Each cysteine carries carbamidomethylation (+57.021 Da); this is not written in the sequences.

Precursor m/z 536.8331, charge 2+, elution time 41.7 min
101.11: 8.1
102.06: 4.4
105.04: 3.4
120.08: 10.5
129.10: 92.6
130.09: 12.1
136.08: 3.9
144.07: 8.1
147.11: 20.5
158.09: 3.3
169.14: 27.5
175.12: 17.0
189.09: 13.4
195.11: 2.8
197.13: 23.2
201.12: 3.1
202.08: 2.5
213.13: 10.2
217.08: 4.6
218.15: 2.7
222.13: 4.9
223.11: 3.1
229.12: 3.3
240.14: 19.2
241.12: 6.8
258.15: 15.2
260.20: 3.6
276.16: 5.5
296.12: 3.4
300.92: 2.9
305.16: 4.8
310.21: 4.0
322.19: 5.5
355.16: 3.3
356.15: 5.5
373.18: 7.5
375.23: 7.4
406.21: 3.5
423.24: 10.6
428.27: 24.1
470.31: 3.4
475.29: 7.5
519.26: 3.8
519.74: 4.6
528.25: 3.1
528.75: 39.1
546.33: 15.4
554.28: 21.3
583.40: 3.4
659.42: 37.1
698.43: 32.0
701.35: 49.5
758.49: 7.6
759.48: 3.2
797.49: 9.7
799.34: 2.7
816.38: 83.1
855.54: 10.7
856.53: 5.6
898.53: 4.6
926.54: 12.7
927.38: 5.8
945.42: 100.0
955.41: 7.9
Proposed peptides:
#1 RLSIIDVEK	0.90
Molecular formula: C47H85N13O15; Monoisotopic mass: 1071.6288 Da; Error: +21.3 ppm; Matched intensity: 26%; Bonds covered: 5 of 8; Observed mass: 1071.652 Da; Order taken from the database: R1-I4
Peaks accounted for: 101.11: imm. K, 102.06: imm. E, 129.10: y1-H2O, 130.09: y1-NH3, 147.11: y1, 258.15: y2-H2O, 276.16: y2, 375.23: y3, 470.31: b4, 583.40: b5, 698.43: b6, 797.49: b7, 898.53: y8-H2O, 926.54: b8
Another precursor seems to contribute: KEDFMTFR [z=2] - 175.12: y1, 322.19: y2, 373.18: b3, 423.24: y3, 554.28: y4, 701.35: y5, 816.38: y6, 945.42: y7

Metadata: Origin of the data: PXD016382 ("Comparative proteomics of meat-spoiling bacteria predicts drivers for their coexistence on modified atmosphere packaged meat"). Sample details: material: bacterial cells; medium: meat simulation medium; time: exponential growth phase. Cleavage enzyme: trypsin. Spectra were recorded on Q Exactive HF-X using HCD fragmentation.